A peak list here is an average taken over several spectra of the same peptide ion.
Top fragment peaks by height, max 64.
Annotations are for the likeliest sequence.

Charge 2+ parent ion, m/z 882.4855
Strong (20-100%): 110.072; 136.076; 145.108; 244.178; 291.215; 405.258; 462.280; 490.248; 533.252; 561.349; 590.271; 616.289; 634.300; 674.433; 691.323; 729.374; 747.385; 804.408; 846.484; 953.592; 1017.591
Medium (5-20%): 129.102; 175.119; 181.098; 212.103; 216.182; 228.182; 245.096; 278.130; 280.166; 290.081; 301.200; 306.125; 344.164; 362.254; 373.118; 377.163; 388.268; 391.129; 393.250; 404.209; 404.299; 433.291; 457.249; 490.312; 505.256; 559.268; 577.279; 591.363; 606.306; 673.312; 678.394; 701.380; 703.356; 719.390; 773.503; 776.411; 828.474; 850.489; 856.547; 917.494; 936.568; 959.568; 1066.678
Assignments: 616.289 = b(4)-H2O, 953.592 = y(8)-CH4SO, 291.215 = y(1), 462.280 = y(3), 634.300 = b(4), 145.108 = intact tag, 533.252 = b(3), 729.374 = b(5)-H2O, 561.349 = y(4), 747.385 = b(5), 1017.591 = y(8), 674.433 = y(5), 244.178 = b(1), 405.258 = y(2), 404.209 = b(2), 216.182 = a(1), 850.489 = precursor-CH4SO^2+, 344.164 = int PM[Oxidation]V, 245.096 = int PM[Oxidation], 773.503 = y(6), 505.256 = a(3), 719.390 = a(5), 457.249 = int IPM[Oxidation]V, 391.129 = int C[Carbamidomethyl]ET, 1066.678 = y(9)-CH4SO, 373.118 = int C[Carbamidomethyl]ET-H2O, 606.306 = a(4), 856.547 = y(7)-CH4SO, 290.081 = int C[Carbamidomethyl]E
Peptide matches:
- [iTRAQ4plex]-VC[Carbamidomethyl]ETIPM[Oxidation]VLVGNK[iTRAQ4plex], 0.99
Chemical formula: C71[13C]6H134N18[15N]2O22S2 | Calculated monoisotopic mass: 1762.9565 Da | Intensity explained: 64% | Bond coverage: 11 of 12

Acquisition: The sample under study is from Plasmodium falciparum. Tandem mass spectra were obtained by HCD.